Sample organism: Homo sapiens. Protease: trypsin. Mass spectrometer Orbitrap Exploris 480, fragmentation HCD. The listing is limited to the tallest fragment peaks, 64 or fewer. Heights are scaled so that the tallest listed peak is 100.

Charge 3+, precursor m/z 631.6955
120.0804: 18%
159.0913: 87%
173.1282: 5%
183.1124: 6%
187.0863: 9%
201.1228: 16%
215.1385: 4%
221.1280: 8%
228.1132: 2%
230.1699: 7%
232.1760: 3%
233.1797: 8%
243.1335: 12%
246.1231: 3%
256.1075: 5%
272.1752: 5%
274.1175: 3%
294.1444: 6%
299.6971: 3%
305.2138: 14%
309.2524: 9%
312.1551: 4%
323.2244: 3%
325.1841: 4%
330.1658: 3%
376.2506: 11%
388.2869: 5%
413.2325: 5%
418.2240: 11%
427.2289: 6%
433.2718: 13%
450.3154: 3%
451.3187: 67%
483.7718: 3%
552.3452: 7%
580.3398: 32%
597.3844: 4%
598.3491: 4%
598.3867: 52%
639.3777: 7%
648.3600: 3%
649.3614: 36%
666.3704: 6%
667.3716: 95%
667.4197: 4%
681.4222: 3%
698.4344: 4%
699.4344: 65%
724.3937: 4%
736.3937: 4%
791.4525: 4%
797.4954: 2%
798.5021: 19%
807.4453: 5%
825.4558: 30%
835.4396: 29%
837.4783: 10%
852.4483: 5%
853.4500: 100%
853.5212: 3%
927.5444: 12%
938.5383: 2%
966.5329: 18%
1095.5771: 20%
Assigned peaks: 451.3187 is y1 +K[TMTpro], 598.3867 is y2 +F, 299.6971 is y2²⁺, 699.4344 is y3 +T, 798.5021 is y4 +V, 927.5444 is y5 +E, 376.2506 is b1 +[TMTpro]-A, 433.2718 is b2 +G, 580.3398 is b3 +F, 667.3716 is b4 +S, 853.4500 is b5 +W, 966.5329 is b6 +I, 1095.5771 is b7 +E, 681.4222 is y3-H2O, 649.3614 is b4-H2O, 835.4396 is b5-H2O, 552.3452 is a3, 639.3777 is a4, 825.4558 is a5, 938.5383 is a6, 173.1282 is internal VT-CO, 183.1124 is internal VT-H2O, 201.1228 is internal VT, 215.1385 is internal IE-CO, 243.1335 is internal IE, 246.1231 is internal SW-CO, 256.1075 is internal SW-H2O, 274.1175 is internal SW, 312.1551 is internal EVT-H2O, 330.1658 is internal EVT, 120.0804 is imm F, 159.0913 is imm W, 305.2138 is whole tag
Matches:
  [TMTpro]-AGFSWIEVTFK[TMTpro] (99%)
PTMs: a TMTpro tag on the N-terminus and a TMTpro tag on K11; Formula: C79[13C]14H139N15[15N]4O22; Precursor mass error: -2.5 ppm; Share of listed intensity explained: 83%; Backbone bonds with an ion: 10 of 10; Precursor neutral mass: 1892.065 Da; Stretches of unproven order: none